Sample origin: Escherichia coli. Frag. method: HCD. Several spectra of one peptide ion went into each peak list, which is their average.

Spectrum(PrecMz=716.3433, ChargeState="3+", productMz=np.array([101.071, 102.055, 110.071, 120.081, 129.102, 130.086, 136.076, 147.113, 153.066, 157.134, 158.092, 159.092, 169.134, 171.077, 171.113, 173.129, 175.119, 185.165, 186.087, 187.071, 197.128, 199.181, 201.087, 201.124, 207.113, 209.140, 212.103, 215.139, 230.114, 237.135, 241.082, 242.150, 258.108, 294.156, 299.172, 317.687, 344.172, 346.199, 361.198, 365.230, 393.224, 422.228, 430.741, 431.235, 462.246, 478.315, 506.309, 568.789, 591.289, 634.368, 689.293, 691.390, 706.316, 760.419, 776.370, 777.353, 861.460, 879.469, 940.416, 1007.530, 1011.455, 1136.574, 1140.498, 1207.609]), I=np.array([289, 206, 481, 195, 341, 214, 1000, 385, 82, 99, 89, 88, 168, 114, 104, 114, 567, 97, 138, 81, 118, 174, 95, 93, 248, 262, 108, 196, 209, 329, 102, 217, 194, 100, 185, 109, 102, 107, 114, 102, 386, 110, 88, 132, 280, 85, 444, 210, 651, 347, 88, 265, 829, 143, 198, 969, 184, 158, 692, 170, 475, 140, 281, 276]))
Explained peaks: [(175.119, "y1"), (361.198, "y2"), (462.246, "y3"), (591.289, "y4"), (706.316, "y5"), (777.353, "y6"), (940.416, "y7"), (1011.455, "y8"), (1140.498, "y9"), (237.135, "b2"), (294.156, "b3"), (393.224, "b4"), (506.309, "b5"), (634.368, "b6"), (317.687, "b6 2+"), (691.390, "b7"), (346.199, "b7 2+"), (879.469, "b9"), (1007.530, "b10"), (1136.574, "b11"), (568.789, "b11 2+"), (1207.609, "b12"), (158.092, "y1-NH3"), (344.172, "y2-NH3"), (689.293, "y5-NH3"), (861.460, "b9-H2O"), (431.235, "b9-H2O 2+"), (209.140, "a2"), (365.230, "a4"), (478.315, "a5"), (186.087, "internal-QG"), (187.071, "internal-AN[Deamidated]"), (201.087, "internal-EA"), (212.103, "internal-TQ-H2O"), (230.114, "internal-TQ"), (242.150, "internal-LQ"), (258.108, "internal-QE"), (299.172, "internal-LQG"), (101.071, "Imm-Q"), (102.055, "Imm-E"), (110.071, "Imm-H"), (136.076, "Imm-Y"), (159.092, "Imm-W")]
Peptide: HVGVLQGSTQEAYAN[Deamidated]ETWR - very strong
Molecular formula: C93H139N27O32
Calculated monoisotopic mass: 2146.0079 Da
Intensity explained: 78%
From protein: Lysine/arginine/ornithine-binding periplasmic protein (argT, P09551)
Residues the ladder does not order: H1-V2, S8-T9